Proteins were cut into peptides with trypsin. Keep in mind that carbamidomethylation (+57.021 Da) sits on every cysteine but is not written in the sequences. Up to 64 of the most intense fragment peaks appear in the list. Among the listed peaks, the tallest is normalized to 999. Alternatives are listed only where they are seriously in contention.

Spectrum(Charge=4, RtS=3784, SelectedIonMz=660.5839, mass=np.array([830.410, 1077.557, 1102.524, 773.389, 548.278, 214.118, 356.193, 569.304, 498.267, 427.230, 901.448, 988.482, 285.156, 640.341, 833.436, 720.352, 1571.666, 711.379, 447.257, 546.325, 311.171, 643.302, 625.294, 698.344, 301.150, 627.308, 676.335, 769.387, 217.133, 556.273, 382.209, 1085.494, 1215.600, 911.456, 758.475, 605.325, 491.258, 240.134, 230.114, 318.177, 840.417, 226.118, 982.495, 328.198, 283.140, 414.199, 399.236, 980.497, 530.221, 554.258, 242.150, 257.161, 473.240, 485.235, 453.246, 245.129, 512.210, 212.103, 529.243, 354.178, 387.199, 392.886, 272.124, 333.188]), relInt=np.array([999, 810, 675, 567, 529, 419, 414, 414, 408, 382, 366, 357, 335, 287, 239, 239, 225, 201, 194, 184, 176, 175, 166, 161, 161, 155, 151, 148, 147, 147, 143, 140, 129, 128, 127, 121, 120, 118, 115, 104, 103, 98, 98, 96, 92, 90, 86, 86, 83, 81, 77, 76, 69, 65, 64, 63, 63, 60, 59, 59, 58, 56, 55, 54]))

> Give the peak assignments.
333.188 is y3 +SAR, 491.258 is y5 +GT, 548.278 is y6 +G, 676.335 is y7 +Q, 773.389 is y8 +P, 387.199 is y8^2+, 830.410 is y9 +G, 901.448 is y10 +A, 988.482 is y11 +S, 1102.524 is y12 +N, 1215.600 is y13 +I, 214.118 is b3 +AAA, 285.156 is b4 +A, 356.193 is b5 +A, 427.230 is b6 +A, 498.267 is b7 +A, 569.304 is b8 +A, 640.341 is b9 +A, 711.379 is b10 +A, 911.456 is b12 +AE, 982.495 is b13 +A, 1085.494 is y12-17, 257.161 is a4, 328.198 is a5, 399.236 is a6, 212.103 is int AAS-18, 226.118 is int PQ, 230.114 is int AAS, 272.124 is int AAE, 283.140 is int GPQ, 301.150 is int AAAS, 354.178 is int AGPQ

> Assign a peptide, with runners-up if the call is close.
AAAAAAAAAAAEAAASAAAINSAGPQGGTSAR, 0.99
Likely interfering peptide: ASGSSSAILQPFLDSTVGNK, charge 3, m/z 660.34; its peaks: 318.177 is y3, 605.325 is y6, 720.352 is y7, 833.436 is y8, 1077.557 is y10